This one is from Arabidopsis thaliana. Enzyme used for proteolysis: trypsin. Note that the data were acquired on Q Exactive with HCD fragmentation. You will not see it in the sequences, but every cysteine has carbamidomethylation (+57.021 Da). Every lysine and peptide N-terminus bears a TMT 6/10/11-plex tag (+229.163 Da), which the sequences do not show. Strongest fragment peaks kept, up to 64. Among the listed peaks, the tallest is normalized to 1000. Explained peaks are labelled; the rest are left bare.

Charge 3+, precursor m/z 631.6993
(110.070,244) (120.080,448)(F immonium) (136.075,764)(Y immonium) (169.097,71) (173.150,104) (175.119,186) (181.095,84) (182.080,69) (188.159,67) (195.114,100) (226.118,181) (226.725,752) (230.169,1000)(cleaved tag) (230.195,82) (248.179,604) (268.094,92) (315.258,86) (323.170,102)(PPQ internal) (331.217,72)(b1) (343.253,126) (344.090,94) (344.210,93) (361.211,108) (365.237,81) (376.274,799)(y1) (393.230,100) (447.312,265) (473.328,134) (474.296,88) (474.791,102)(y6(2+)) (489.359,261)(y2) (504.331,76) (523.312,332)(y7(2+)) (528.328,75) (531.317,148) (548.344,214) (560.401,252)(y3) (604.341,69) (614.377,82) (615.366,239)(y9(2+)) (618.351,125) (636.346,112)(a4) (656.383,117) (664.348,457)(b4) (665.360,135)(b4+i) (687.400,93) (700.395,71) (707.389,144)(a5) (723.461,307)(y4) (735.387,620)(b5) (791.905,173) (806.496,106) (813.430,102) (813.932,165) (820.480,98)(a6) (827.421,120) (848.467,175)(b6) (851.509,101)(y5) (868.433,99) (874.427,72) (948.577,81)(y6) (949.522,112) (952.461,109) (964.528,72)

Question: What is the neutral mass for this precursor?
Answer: Taking the proton mass 1.00728 off the m/z and then multiplying by 3 gives 1892.076 Da.

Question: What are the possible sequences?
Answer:
1. TFGEAIPPQYAIK | near certain, 99%